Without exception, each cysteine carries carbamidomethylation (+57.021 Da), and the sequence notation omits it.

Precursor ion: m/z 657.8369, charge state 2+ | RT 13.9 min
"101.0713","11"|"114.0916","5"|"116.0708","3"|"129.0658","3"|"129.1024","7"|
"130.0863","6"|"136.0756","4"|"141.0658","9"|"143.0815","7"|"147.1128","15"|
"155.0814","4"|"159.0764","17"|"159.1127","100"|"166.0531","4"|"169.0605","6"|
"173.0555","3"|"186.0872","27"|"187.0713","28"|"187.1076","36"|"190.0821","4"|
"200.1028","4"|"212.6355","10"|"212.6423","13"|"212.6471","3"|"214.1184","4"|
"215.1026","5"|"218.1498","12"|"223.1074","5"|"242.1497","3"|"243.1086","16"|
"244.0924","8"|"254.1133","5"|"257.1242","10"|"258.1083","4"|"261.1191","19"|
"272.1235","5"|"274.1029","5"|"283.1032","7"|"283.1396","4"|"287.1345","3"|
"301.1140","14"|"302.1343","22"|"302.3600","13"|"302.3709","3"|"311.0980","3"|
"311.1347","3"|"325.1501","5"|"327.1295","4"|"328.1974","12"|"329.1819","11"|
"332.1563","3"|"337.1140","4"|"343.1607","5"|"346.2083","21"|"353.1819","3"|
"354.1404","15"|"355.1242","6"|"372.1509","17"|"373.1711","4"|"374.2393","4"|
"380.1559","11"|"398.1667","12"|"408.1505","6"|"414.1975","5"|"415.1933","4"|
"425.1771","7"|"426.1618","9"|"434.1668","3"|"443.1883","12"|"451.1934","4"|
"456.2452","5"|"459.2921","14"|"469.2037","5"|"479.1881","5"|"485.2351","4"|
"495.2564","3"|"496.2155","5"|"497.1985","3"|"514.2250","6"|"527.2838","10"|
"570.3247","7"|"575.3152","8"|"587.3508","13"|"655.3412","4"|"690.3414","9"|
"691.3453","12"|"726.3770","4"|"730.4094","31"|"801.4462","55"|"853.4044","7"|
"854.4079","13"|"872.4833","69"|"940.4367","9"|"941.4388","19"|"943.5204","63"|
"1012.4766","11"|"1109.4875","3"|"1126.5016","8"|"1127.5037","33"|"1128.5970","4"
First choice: ADGQAAAE(+14.02)QIQAK (0.90)
Modified residues: methylation on E8; Monoisotopic mass: 1313.6575 Da; Error: +1.3 ppm; Intensity explained: 57%; Measured neutral mass: 1313.659 Da; Residues whose order the peaks leave open: A1-D2
Assigned peaks:
mz,ion
147.1128,y1
218.1498,y2
346.2083,y3
459.2921,y4
587.3508,y5
730.4094,y6
801.4462,y7
872.4833,y8
943.5204,y9
1128.5970,y11
187.0713,b2
244.0924,b3
372.1509,b4
443.1883,b5
514.2250,b6
129.1024,y1-H2O
130.0863,y1-NH3
328.1974,y3-H2O
329.1819,y3-NH3
570.3247,y5-NH3
527.2838,y10-H2O++
169.0605,b2-H2O
354.1404,b4-H2O
355.1242,b4-NH3
425.1771,b5-H2O
426.1618,b5-NH3
496.2155,b6-H2O
497.1985,b6-NH3
159.0764,a2
415.1933,a5
143.0815,internal AA
173.0555,internal DG
186.0872,internal GQ
187.1076,internal AE(+14.02)-CO
200.1028,internal QA
214.1184,internal AAA
215.1026,internal AE(+14.02)
242.1497,internal QI
254.1133,internal E(+14.02)Q-H2O
257.1242,internal GQA
272.1235,internal E(+14.02)Q
301.1140,internal DGQ
325.1501,internal AE(+14.02)Q-H2O
343.1607,internal AE(+14.02)Q
414.1975,internal AAE(+14.02)Q
456.2452,internal AE(+14.02)QI
101.0713,imm Q

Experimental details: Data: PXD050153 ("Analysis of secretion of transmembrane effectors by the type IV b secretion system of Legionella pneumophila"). Source species: Legionella pneumophila. The study asks how transmembrane-domain effectors of Legionella pneumophila are secreted by the type IVb (Dot/Icm) secretion system. Bacterial crude membranes were separated on a sucrose density gradient into 12 fractions, and fractions were analysed by in-gel digestion and LC-MS/MS to profile effector localisation. Some inner membrane samples were urea-extracted before analysis. The digesting enzyme was trypsin. The spectra come from Q Exactive, and fragmentation was by HCD.